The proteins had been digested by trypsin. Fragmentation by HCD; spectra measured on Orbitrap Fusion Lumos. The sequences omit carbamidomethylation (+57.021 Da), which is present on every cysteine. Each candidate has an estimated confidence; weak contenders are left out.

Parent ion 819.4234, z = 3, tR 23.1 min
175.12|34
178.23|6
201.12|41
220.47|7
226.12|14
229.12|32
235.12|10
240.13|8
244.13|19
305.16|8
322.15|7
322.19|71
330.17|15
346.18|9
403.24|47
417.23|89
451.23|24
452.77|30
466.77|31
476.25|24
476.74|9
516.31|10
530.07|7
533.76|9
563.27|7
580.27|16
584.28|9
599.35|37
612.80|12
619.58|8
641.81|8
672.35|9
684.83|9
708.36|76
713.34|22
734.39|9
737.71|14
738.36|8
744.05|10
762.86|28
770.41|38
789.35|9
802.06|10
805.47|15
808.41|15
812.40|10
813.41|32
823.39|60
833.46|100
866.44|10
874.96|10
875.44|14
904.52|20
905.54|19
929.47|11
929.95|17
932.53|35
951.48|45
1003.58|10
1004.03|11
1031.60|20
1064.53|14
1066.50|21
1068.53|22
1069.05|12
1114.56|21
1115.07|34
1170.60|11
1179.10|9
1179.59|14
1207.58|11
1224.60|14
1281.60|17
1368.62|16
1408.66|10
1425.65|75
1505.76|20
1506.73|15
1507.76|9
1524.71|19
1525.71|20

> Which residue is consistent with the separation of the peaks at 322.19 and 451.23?
Peak-to-peak difference 129.04; matches glutamate (E), residue mass 129.04.

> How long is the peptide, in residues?
Residues: 22.

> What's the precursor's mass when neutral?
First m/z − 1.00728, then × 3: 2455.248 Da.

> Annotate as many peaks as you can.
y1 (175.12) | a2 (201.12) | y3++ (226.12) | b2 (229.12) | int(PH) (235.12) | int(DK) (244.13) | y2-NH3 (305.16) | y2 (322.19) | b3 (330.17) | y5-NH3++ (346.18) | b7++ (417.23) | y3 (451.23) | b8++ (466.77) | y7++ (476.25) | b9++ (516.31) | y8++ (533.76) | y4 (580.27) | y9++ (584.28) | b5 (599.35) | y10++ (612.80) | y12++ (684.83) | y5 (708.36) | y13++ (713.34) | y14++ (762.86) | a7 (805.47) | y15++ (812.40) | parent-H2O+++ (813.41) | y6 (823.39) | b7 (833.46) | b17-NH3++ (866.44) | b17++ (874.96) | y17++ (929.47) | b8 (932.53) | y7 (951.48) | b9 (1031.60) | y8 (1066.50) | y20++ (1114.56) | y20++ isotope (1115.07) | y21-NH3++ (1170.60) | y21++ (1179.10) | y21++ isotope (1179.59) | y10 (1224.60) | y11 (1281.60) | y12 (1368.62) | y13-NH3 (1408.66) | y13 (1425.65) | b15 (1505.76) | y14-H2O (1506.73) | y14 (1524.71) | y14 isotope (1525.71)

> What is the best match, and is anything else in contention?
VETLRPHVVGSGGTDKDKEEFR (0.99)

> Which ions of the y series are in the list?
y1, y2, y3, y4, y5, y6, y7, y8, y9, y10, y11, y12, y13, y14, y15, y17, y20 and y21.

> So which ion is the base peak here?
The peak at m/z 833.46 is b7: the first 7 residues (VETLRPH), charge 1+.